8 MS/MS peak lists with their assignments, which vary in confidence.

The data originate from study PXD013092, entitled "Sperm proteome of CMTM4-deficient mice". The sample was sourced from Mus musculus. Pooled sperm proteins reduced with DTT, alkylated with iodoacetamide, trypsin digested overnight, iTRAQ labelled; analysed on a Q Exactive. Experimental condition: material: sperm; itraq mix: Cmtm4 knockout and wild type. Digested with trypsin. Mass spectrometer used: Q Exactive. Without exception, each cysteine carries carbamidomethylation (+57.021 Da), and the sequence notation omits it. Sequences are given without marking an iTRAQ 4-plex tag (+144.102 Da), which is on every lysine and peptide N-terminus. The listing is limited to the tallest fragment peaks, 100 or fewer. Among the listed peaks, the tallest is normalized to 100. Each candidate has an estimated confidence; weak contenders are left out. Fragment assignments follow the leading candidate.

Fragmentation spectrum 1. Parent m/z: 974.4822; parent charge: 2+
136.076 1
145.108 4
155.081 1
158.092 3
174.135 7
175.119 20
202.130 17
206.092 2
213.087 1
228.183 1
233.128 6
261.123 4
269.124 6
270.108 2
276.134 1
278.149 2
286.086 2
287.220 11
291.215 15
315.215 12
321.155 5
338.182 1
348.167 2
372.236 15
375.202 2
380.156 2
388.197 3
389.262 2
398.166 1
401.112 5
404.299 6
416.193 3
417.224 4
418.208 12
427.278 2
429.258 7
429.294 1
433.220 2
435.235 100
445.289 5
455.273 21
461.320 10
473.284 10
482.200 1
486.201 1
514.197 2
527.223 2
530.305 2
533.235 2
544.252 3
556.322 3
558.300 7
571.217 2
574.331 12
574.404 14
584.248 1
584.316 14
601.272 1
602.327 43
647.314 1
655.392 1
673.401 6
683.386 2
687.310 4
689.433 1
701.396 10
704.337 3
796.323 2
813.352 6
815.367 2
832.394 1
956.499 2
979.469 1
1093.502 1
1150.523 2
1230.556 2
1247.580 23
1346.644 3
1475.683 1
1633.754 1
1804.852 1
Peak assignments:
ion	m/z
y1 +R	175.119
y2 +Y	338.182
y3 +P	435.235
y5 +PD	647.314
y6 +G	704.337
y7 +Q	832.394
y8 +F	979.469
y9 +N	1093.502
y10 +G	1150.523
y11 +P	1247.580
y12 +V	1346.644
y13 +E	1475.683
y15 +GT	1633.754
b1 +G	202.130
b2 +L	315.215
b3 +G	372.236
b4 +T	473.284
b5 +E	602.327
b6 +V	701.396
y1-NH3	158.092
y2-NH3	321.155
y3-H2O	417.224
y3-NH3	418.208
y4-NH3	533.235
y6-NH3	687.310
y7-NH3	815.367
y11-NH3	1230.556
b4-H2O	455.273
b5-H2O	584.316
b6-H2O	683.386
a1	174.135
a2	287.220
a4	445.289
a5	574.331
a6	673.401
internal-PG	155.081
internal-PD	213.087
internal-PY-CO	233.128
internal-PY	261.123
internal-PGN	269.124
internal-GPD	270.108
internal-FQ	276.134
internal-QGPD	398.166
internal-PGNF	416.193
internal-PGNFQ	544.252
internal-PGNFQG	601.272
Imm-Y	136.076
intact tag	145.108
Top candidate: GLGTEVPGNFQGPDPYR, 99%
Modified residues: only the fixed ones
Formula: C84[13C]3H130N23[15N]O27
Precursor mass error: -5.6 ppm
Precursor neutral mass: 1946.950 Da

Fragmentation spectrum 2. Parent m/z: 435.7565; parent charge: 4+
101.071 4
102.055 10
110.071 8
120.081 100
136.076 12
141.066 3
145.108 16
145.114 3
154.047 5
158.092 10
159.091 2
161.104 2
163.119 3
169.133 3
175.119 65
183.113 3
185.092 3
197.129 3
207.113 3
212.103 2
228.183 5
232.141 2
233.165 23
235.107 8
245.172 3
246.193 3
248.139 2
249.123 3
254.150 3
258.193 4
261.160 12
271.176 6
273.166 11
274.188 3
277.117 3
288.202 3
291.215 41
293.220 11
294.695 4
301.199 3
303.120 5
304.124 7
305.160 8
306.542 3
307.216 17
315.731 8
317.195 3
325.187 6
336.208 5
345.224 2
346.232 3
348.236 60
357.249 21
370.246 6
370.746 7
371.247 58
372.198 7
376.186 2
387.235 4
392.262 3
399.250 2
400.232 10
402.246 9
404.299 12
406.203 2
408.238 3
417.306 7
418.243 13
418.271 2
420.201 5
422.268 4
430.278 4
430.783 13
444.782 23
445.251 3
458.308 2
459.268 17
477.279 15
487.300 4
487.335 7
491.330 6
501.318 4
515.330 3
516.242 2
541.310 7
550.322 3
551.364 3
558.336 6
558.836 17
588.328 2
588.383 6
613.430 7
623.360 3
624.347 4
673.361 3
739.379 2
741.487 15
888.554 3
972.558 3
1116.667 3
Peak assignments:
ion	m/z
y1 +K	291.215
y2 +G	348.236
y3 +E	477.279
y4 +F	624.347
y5 +D	739.379
b1 +K	417.306
b3 +PV	613.430
b3++	307.216
b4 +Q	741.487
b4++	371.247
b5 +F	888.554
b5++	444.782
b6++ +L	501.318
b7 +D	1116.667
b7++	558.836
y1-NH3	274.188
y3-H2O	459.268
b7-NH3++	550.322
b8-H2O++	623.360
internal-PV-CO	169.133
internal-PV	197.129
internal-FL-CO	233.165
internal-FE-CO	249.123
internal-FL	261.160
internal-FE	277.117
internal-PVQ	325.187
internal-FLD	376.186
Imm-Q	101.071
Imm-E	102.055
Imm-F	120.081
intact tag	145.108
Top candidate: KPVQFLDFEGK, 99%
Modified residues: only the fixed ones
Formula: C74[13C]9H130N17[15N]3O20
Precursor mass error: -0.8 ppm
Precursor neutral mass: 1738.997 Da

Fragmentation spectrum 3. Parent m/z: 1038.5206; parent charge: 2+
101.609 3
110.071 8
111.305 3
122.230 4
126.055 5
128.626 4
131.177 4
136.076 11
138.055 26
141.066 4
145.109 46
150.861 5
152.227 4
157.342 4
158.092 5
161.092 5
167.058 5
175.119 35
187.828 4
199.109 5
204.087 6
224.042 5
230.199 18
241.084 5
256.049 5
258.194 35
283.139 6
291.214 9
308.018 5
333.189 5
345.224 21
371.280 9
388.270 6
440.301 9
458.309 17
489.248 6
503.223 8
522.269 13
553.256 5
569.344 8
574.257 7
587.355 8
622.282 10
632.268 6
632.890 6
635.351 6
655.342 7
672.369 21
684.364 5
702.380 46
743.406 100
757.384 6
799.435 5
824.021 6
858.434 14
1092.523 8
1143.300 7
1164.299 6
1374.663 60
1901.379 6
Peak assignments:
ion	m/z
y1 +R	175.119
y3 +GI	345.224
y6 +PTE	672.369
y7 +A	743.406
y8 +D	858.434
y10 +YA	1092.523
y13 +PAN	1374.663
b1 +L	258.194
b2 +L	371.280
b3 +S	458.309
b4 +E	587.355
b5 +D	702.380
b6 +P	799.435
y1-NH3	158.092
y6-NH3	655.342
b3-H2O	440.301
b4-H2O	569.344
b5-H2O	684.364
a1	230.199
internal-PT	199.109
internal-PAN	283.139
internal-PANYAD	632.268
Imm-Y	136.076
intact tag	145.109
Top candidate: LLSEDPANYADAPTEGIR, 99%
Modified residues: only the fixed ones
Formula: C87[13C]3H142N23[15N]O32
Precursor mass error: -1.3 ppm
Precursor neutral mass: 2075.027 Da

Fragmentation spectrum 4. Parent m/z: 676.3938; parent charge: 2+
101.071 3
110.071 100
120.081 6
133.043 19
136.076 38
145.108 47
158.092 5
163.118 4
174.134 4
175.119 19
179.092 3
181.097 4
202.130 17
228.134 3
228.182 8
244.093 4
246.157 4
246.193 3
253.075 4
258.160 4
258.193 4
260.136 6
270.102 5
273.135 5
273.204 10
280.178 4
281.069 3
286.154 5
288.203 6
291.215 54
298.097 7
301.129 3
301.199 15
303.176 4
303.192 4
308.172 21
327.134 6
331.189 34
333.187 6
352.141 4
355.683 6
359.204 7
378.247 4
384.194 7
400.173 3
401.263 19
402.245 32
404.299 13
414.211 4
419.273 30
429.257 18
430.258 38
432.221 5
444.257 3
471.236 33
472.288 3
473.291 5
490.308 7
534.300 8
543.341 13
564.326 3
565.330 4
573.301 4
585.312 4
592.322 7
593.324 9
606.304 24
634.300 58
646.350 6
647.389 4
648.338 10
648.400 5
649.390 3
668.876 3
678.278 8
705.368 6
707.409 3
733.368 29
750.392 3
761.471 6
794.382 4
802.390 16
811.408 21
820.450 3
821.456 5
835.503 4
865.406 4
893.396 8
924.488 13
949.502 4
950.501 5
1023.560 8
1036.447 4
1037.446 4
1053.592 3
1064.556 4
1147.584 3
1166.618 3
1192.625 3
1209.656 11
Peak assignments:
ion	m/z
y1 +K	291.215
y2 +I	404.299
y4 +NE	647.389
b1 +G	202.130
b2 +V	301.199
b3 +Q	429.257
b4 +Y	592.322
a1	174.134
a2	273.204
a3	401.263
a4	564.326
Imm-Q	101.071
Imm-Y	136.076
intact tag	145.108
Top candidate: GVQYLNEIK, 98%
Modified residues: only the fixed ones
Formula: C56[13C]6H102N14[15N]2O17
Precursor mass error: -1.5 ppm
Precursor neutral mass: 1350.773 Da

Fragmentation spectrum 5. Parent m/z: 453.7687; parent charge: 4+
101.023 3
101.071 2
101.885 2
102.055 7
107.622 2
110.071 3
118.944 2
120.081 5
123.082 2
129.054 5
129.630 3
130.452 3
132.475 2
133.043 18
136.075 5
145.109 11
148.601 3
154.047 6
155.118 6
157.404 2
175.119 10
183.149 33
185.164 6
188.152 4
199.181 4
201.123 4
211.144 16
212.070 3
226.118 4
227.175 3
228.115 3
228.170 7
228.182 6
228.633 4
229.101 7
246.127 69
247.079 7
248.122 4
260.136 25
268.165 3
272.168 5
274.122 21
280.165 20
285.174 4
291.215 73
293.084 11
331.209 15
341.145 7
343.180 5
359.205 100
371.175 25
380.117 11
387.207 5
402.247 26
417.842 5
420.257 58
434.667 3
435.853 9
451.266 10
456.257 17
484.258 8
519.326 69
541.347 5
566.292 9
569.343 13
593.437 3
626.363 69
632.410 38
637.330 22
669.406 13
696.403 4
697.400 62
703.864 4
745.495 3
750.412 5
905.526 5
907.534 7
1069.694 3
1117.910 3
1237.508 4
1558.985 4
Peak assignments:
ion	m/z
y1 +K	291.215
y2 +E	420.257
y3 +V	519.326
y4 +I	632.410
y5 +I	745.495
y6 +C	905.526
b1 +D	260.136
b2 +V	359.205
b3 +P	456.257
b4 +L	569.343
b5 +G	626.363
b6 +A	697.400
b8 +PL	907.534
y2-H2O	402.247
a2	331.209
a4	541.347
a6	669.406
internal-PL-CO	183.149
internal-II-CO	199.181
internal-PL	211.144
internal-GAP	226.118
internal-II	227.175
internal-LC-CO	246.127
internal-PLG	268.165
internal-LC	274.122
internal-PLC	371.175
internal-LCI	387.207
internal-PLCI	484.258
Imm-E	102.055
Imm-C(cam)	133.043
intact tag	145.109
Top candidate: DVPLGAPLCIIVEK, 99%
Modified residues: only the fixed ones
Formula: C77[13C]6H142N18[15N]2O22S
Precursor mass error: -0.7 ppm
Precursor neutral mass: 1811.046 Da

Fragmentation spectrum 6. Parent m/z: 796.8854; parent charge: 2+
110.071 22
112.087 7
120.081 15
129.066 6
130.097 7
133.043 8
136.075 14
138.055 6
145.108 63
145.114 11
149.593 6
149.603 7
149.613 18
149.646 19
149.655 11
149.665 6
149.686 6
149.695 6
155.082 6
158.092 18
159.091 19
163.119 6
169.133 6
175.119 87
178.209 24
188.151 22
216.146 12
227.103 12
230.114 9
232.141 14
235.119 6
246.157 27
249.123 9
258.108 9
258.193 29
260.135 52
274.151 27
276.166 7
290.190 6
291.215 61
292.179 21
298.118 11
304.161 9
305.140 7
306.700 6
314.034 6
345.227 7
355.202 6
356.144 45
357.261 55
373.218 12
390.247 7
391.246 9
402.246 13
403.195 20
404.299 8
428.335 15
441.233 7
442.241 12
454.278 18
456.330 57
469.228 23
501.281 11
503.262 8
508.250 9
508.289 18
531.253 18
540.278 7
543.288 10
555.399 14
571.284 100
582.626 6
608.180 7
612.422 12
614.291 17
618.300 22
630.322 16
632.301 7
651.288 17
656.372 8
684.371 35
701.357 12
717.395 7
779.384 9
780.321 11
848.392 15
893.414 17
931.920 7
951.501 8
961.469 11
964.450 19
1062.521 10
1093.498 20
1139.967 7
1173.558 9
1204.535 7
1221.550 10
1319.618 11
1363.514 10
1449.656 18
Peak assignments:
ion	m/z
y1 +R	175.119
y2 +E	304.161
y4 +WQ	618.300
y6 +TE	848.392
y7 +L	961.469
y8 +T	1062.521
y10 +EQ	1319.618
b1 +E	274.151
b2 +E	403.195
b3 +Q	531.253
b4 +T	632.301
y1-NH3	158.092
y9-NH3	1173.558
b4-H2O	614.291
a1	246.157
a3	503.262
Imm-R-NH3	112.087
Imm-W	159.091
intact tag	145.108
Top candidate: EEQTLTEWQER, 99%
Modified residues: only the fixed ones
Formula: C65[13C]3H105N18[15N]O25
Precursor mass error: -2.4 ppm
Precursor neutral mass: 1591.756 Da

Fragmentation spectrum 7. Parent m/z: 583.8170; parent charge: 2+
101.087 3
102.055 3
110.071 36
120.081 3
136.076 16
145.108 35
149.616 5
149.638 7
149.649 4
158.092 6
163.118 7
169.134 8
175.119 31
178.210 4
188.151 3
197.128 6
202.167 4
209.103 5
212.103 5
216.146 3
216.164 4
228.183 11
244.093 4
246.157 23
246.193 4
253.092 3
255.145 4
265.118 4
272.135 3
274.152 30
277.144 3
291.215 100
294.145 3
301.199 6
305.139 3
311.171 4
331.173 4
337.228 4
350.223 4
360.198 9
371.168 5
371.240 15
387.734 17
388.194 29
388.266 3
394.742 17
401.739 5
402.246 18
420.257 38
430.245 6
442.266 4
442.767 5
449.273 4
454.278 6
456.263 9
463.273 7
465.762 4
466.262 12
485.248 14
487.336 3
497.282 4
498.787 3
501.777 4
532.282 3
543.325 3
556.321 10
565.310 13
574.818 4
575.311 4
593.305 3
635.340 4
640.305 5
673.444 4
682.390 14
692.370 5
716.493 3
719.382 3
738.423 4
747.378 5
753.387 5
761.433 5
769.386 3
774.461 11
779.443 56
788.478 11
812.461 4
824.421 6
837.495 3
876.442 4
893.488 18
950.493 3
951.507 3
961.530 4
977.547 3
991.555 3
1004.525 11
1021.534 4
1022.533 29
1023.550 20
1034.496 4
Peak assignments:
ion	m/z
y1 +K	291.215
y2 +E	420.257
y4 +VY	682.390
y5 +P	779.443
y6 +N	893.488
b1 +E	274.152
b2 +N	388.194
b3 +P	485.248
b5 +VY	747.378
y2-H2O	402.246
y3-H2O	565.310
y5-H2O	761.433
b2-NH3	371.168
a1	246.157
a2	360.198
a5	719.382
parent-H2O++	574.818
parent-NH3++	575.311
internal-PV-CO	169.134
internal-PV	197.128
internal-NP	212.103
internal-NPV	311.171
Imm-E	102.055
Imm-Y	136.076
intact tag	145.108
Top candidate: ENPVYEK, 80%
Precursor neutral mass: 1165.619 Da

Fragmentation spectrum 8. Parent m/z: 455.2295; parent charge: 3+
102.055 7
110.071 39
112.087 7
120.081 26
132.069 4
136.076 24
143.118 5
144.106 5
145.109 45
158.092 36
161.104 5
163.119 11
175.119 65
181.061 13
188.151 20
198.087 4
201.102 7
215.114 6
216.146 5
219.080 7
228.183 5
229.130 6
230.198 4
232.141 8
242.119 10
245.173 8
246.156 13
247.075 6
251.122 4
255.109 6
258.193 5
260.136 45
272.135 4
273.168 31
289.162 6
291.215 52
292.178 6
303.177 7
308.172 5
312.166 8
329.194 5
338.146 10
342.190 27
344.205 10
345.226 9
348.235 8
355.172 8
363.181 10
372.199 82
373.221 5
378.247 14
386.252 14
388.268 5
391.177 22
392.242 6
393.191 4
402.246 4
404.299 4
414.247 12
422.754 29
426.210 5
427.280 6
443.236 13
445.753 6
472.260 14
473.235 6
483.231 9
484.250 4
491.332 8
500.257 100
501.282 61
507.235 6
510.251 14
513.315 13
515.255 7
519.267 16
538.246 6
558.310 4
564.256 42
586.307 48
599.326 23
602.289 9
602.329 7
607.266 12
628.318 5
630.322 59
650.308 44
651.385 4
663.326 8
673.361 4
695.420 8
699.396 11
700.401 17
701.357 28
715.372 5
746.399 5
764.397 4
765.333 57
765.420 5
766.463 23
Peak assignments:
ion	m/z
y1 +R	175.119
y2 +A	246.156
y3 +M[+15.9949]	393.191
y4 +N	507.235
y5 +G	564.256
y6 +V	663.326
b1 +Q	273.168
b2 +L	386.252
b3 +D	501.282
b4 +E	630.322
b5 +A	701.357
y1-NH3	158.092
y2-NH3	229.130
y3-CH4SO	329.194
y4-CH4SO	443.236
y5-CH4SO	500.257
y6-CH4SO	599.326
b3-NH3	484.250
a1	245.173
a4	602.329
a5	673.361
Imm-E	102.055
Imm-R-NH3	112.087
intact tag	145.109
Top candidate: QLDEAVGNM[+15.9949]AR, 99%
Modified residues: oxidation on M9
Formula: C52[13C]3H94N17[15N]O20S
Precursor mass error: -1.2 ppm
Precursor neutral mass: 1362.667 Da